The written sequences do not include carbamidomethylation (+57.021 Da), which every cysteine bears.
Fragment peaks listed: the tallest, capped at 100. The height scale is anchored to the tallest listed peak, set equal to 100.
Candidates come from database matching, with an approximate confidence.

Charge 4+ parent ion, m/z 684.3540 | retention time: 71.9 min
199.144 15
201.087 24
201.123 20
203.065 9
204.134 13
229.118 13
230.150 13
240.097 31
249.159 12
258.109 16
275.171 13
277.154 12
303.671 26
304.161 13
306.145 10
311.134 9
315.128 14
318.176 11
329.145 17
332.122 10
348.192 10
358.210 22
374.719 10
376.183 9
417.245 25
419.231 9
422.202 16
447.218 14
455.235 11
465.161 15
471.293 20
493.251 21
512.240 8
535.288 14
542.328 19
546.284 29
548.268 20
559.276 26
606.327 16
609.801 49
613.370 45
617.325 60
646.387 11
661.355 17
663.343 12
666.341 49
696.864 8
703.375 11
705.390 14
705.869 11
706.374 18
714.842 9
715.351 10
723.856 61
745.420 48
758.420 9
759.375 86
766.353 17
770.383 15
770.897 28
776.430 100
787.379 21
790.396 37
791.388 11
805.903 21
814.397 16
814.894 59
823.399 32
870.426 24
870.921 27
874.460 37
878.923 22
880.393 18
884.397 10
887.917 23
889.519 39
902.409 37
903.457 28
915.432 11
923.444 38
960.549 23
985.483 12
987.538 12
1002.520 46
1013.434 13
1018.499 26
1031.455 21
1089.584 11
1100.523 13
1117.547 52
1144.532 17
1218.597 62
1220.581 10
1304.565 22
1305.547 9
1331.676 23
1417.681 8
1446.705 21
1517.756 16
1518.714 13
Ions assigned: 304.161 (y2), 417.245 (y3), 546.284 (y4), 617.325 (y5), 745.420 (y6), 874.460 (y7), 1002.520 (y8), 1117.547 (y9), 559.276 (y9²⁺), 1218.597 (y10), 609.801 (y10²⁺), 1331.676 (y11), 666.341 (y11²⁺), 1446.705 (y12), 723.856 (y12²⁺), 1517.756 (y13), 759.375 (y13²⁺), 823.399 (y14²⁺), 887.917 (y15²⁺), 923.444 (y16²⁺), 230.150 (b2), 358.210 (b3), 471.293 (b4), 542.328 (b5), 613.370 (b6), 776.430 (b7), 889.519 (b8), 960.549 (b9), 1089.584 (b10), 493.251 (y8-NH3²⁺), 1100.523 (y9-NH3), 814.397 (y14-H2O²⁺), 814.894 (y14-NH3²⁺), 878.923 (y15-H2O²⁺), 758.420 (b7-H2O), 201.087 (int(AE)), 201.123 (int(DL-CO)), 229.118 (int(DL)), 240.097 (int(EQ-H2O)), 249.159 (int(YL-CO)), 258.109 (int(EQ)), 277.154 (int(YL)), 306.145 (int(AAY)), 311.134 (int(AEQ-H2O)), 315.128 (int(QAD)), 329.145 (int(AEQ)), 348.192 (int(AYL)), 419.231 (int(IAAY))
Call: TKQIAAYLAEQADLTDQEKAEIER [very strong, 99%]
Modified residues: none
Precursor mass error: +1.8 ppm
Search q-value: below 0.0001
Source protein: Glycine--tRNA ligase beta subunit (glyS, Q8CWY5)
Position in protein: 364-387
Taxon: Streptococcus mutans

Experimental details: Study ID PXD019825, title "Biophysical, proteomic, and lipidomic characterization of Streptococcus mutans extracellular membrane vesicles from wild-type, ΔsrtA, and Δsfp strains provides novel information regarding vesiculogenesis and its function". Sample origin: Streptococcus mutans serotype C. The proteins had been digested by trypsin. The experiment used Q Exactive HF as its mass spectrometer.